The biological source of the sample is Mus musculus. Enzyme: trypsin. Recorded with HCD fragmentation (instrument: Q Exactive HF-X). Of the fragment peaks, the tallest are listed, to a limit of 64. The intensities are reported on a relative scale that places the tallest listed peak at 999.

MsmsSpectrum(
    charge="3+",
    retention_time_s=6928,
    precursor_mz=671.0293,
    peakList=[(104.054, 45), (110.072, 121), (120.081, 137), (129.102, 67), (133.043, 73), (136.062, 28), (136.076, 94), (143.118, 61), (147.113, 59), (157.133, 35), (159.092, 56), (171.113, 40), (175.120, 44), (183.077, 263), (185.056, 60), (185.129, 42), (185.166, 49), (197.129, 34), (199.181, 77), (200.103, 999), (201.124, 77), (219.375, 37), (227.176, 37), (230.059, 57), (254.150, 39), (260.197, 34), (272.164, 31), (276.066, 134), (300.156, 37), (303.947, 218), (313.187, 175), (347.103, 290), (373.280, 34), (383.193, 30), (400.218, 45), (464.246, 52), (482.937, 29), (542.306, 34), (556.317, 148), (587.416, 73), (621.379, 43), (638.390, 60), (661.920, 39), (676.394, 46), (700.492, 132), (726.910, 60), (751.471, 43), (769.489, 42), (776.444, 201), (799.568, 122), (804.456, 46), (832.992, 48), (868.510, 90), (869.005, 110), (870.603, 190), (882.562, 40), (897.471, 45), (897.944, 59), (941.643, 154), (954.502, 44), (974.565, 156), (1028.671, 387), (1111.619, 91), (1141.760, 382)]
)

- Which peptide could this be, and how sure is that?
  C[Carbamidomethyl]DAIVDLIHGIQIVSTTR - 99%

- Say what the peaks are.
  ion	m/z
immonium H	110.072
a(1)	133.043
y(1)	175.120
b(2)	276.066
DAI internal	300.156
b(3)	347.103
y(4)	464.246
y(10)^2	556.317
y(6)	676.394
y(13)^2	726.910
y(14)^2	776.444
y(7)	804.456
y(15)^2	832.992
y(16)^2	868.510
y(16)^2+i	869.005
y(9)	974.565
y(10)	1111.619
Apparently also in the isolation window: AQLSAAVLTLLIK (2+, m/z 670.93): y(1) 147.113, b(2) 200.103, y(2) 260.197, b(3) 313.187, y(3) 373.280, b(4) 400.218, y(5) 587.416, y(7) 799.568, y(8) 870.603, y(9) 941.643, y(10) 1028.671, y(11) 1141.760